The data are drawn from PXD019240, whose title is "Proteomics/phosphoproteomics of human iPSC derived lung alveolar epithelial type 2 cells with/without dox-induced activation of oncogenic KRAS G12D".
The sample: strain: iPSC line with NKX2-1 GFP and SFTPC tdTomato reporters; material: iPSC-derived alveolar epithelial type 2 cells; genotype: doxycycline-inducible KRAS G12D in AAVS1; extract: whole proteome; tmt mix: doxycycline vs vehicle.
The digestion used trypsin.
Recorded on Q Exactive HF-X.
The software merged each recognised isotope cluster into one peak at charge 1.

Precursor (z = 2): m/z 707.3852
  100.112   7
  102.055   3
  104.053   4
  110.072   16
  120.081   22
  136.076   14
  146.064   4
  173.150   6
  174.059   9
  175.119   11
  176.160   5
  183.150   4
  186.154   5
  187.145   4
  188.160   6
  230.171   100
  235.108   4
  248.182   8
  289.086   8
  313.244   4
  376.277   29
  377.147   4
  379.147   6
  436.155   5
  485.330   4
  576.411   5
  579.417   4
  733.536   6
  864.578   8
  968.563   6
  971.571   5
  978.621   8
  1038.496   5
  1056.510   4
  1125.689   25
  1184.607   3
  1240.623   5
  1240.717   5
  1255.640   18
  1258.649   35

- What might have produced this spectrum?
  (+42.01)-MDFNMK(+229.16)K(+229.16) (99%)

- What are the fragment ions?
  104.053 (immonium M) | 120.081 (immonium F) | 146.064 (a1) | 174.059 (b1) | 230.171 (cleaved tag) | 289.086 (b2) | 376.277 (y1) | 377.147 (int DFN) | 436.155 (b3) | 733.536 (y2) | 864.578 (y3) | 978.621 (y4) | 1038.496 (b6) | 1125.689 (y5) | 1240.717 (y6)

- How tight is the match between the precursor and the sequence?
  The m/z calculates to 707.3854, so the error is -0.2 ppm.

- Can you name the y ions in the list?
  y1, y2, y3, y4, y5 and y6.

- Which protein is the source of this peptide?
  Endophilin-B2 (SH3GLB2, Q9NR46), residues 1 to 7.